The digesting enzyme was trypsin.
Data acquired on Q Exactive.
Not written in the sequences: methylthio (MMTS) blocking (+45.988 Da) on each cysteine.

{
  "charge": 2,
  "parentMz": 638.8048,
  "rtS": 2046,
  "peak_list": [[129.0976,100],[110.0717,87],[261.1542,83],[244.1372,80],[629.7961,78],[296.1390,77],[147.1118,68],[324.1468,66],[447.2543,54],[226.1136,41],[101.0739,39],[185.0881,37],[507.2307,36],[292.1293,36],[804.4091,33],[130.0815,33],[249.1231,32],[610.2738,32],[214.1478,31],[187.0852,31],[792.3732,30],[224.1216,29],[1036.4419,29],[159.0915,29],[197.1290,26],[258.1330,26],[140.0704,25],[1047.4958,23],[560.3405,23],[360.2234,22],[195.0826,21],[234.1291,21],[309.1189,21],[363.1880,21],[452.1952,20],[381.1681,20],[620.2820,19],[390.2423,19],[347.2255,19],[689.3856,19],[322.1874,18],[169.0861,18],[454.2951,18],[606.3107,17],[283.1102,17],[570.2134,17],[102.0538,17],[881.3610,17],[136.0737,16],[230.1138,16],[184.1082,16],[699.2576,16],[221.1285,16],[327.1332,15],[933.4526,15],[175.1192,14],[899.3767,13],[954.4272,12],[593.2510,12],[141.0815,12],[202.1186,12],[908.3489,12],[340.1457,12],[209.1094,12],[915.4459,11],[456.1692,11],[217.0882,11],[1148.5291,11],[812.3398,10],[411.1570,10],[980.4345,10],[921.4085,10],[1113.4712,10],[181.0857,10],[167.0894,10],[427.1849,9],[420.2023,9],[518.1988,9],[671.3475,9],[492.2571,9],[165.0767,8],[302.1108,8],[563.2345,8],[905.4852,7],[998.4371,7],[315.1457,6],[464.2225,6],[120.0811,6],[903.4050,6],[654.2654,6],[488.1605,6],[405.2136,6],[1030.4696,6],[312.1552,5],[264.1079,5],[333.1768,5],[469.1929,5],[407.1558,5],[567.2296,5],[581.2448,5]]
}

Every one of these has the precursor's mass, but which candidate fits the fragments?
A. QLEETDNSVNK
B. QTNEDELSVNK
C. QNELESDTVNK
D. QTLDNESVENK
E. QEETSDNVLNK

Choice B (QTNEDELSVNK).

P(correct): 99%
Interpreted peaks:
- 147.1118: y1 +K
- 261.1542: y2 +N
- 360.2234: y3 +V
- 447.2543: y4 +S
- 560.3405: y5 +L
- 689.3856: y6 +E
- 804.4091: y7 +D
- 933.4526: y8 +E
- 1047.4958: y9 +N
- 1148.5291: y10 +T
- 230.1138: b2 +QT
- 915.4459: y8-H2O
- 1030.4696: y9-NH3
- 327.1332: b3-NH3
- 456.1692: b4-NH3
- 570.2134: b5-H2O
- 699.2576: b6-H2O
- 812.3398: b7-H2O
- 899.3767: b8-H2O
- 998.4371: b9-H2O
- 1113.4712: b10-NH3
- 202.1186: a2
- 629.7961: parent-H2O 2+
- 488.1605: int NEDE
- 102.0538: imm(E)